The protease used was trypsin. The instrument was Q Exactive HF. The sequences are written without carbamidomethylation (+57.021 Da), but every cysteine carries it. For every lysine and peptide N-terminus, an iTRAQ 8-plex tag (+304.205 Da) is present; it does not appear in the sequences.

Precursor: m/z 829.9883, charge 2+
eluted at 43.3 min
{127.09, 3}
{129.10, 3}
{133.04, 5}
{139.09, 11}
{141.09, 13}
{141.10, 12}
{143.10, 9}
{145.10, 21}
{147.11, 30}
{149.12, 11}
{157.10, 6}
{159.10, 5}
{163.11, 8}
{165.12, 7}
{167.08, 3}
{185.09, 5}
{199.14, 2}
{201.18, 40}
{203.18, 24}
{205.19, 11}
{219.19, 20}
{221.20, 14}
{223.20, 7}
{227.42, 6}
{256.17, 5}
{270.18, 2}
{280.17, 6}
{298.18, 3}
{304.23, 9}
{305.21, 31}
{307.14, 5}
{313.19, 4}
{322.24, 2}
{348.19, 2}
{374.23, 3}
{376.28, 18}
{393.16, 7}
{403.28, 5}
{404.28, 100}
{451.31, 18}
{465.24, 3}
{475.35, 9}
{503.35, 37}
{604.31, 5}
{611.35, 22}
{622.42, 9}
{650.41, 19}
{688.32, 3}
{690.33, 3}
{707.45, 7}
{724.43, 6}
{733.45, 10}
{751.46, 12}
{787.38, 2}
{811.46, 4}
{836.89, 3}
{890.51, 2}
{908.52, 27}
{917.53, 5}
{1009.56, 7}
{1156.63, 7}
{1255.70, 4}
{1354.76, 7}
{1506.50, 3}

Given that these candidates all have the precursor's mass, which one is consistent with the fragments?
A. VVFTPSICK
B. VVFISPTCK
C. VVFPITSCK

A; VVFTPSICK. The b and y ions that match come to 12 for A, 8 for B and 8 for C.

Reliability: 99%
Peak annotations: b1 at 404.28, b2 at 503.35, intact tag at 305.21, y5 at 908.52, y2 at 611.35, b3 at 650.41, a1 at 376.28, y1 at 451.31, b4 at 751.46, b4-H2O at 733.45, a2 at 475.35, a3 at 622.42, y6 at 1009.56, y7 at 1156.63, y3 at 724.43, int PS-CO at 157.10, int PS at 185.09, b6-H2O at 917.53, immonium C(cam) at 133.04, y4 at 811.46, y8 at 1255.70, int PS-H2O at 167.08, y5-H2O at 890.51, int VFT at 348.19